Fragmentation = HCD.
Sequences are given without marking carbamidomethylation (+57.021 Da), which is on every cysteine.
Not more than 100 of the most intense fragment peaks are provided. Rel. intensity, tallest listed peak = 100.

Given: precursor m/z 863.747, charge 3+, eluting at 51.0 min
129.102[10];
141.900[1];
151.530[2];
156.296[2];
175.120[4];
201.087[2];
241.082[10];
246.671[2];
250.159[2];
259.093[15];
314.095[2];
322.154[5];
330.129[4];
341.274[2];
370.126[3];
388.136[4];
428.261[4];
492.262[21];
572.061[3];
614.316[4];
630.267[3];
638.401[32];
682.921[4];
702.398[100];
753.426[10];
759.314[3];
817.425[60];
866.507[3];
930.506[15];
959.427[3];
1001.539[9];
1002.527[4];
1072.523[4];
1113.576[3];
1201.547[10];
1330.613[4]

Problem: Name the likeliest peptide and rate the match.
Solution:
1) LKGEDAEESLEEEEALDPLGIM[+15.9949]R, confident

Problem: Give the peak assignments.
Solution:
| m/z | ion |
|---|---|
| 175.120 | y1 |
| 201.087 | internal-AE |
| 241.082 | internal-EE-H2O |
| 259.093 | internal-EE |
| 322.154 | y2 |
| 330.129 | internal-AEE |
| 370.126 | internal-EEE-H2O |
| 388.136 | internal-EEE |
| 428.261 | y4-CH4SO |
| 492.262 | y4 |
| 614.316 | b6 |
| 638.401 | y6-CH4SO |
| 702.398 | y6 |
| 753.426 | y7-CH4SO |
| 817.425 | y7 |
| 866.507 | y8-CH4SO |
| 930.506 | y8 |
| 959.427 | b9 |
| 1001.539 | y9 |
| 1072.523 | b10 |
| 1113.576 | y10-NH3 |
| 1201.547 | b11 |
| 1330.613 | b12 |

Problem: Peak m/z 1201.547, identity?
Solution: The ion b11 gives the peak at m/z 1201.547; it corresponds to the first 11 residues (LKGEDAEESLE), charge 1+.

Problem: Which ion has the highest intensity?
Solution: That peak, m/z 702.398, is y6: the last 6 residues (PLGIMR), charge 1+.

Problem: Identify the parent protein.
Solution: HCLS1-binding protein 3 (HS1BP3, Q53T59), residues 186 to 208.